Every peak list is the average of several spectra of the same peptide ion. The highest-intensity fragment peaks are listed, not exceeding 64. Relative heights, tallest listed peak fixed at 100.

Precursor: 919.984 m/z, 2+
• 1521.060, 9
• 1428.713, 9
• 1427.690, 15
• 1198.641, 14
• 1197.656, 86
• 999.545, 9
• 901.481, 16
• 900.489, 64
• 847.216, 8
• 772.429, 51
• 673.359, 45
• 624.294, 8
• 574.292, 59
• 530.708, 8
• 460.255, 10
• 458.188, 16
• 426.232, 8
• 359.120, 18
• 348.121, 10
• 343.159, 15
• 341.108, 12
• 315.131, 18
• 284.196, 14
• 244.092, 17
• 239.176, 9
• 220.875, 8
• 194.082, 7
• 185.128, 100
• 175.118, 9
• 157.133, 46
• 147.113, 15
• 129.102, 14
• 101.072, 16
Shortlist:
1. ALVQDDPTVQVVNNAQK, 99%
Molecular formula: C78H131N23O28 | Backbone bonds with an ion: 9 of 16 | Protein match: 2',3'-cyclic-nucleotide 2'-phosphodiesterase/3'-nucleotidase (cpdB, P08331) | Position in protein: 368-384 | Protein's organism: Escherichia coli | Order not fixed by the main ion series: A1-L2, Q4-D6, P7-V9, N14-Q16
Peaks accounted for: b2 (185.13) | y11 (1197.66) | y8 (900.49) | y5 (574.29) | y7 (772.43) | a2 (157.13) | y6 (673.36) | int(QDD) (359.12) | int(QD) (244.09) | int(VQDD) (458.19) | imm Q (101.07) | y8 iso1 (901.48) | int(VQD) (343.16) | y1 (147.11) | y1-H2O (129.10) | y11 iso1 (1198.64) | b3 (284.20) | y4 (460.26) | b6-H2O (624.29) | int(PTVQ) (426.23)

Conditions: The sample was sourced from Escherichia coli. Fragmentation method: HCD.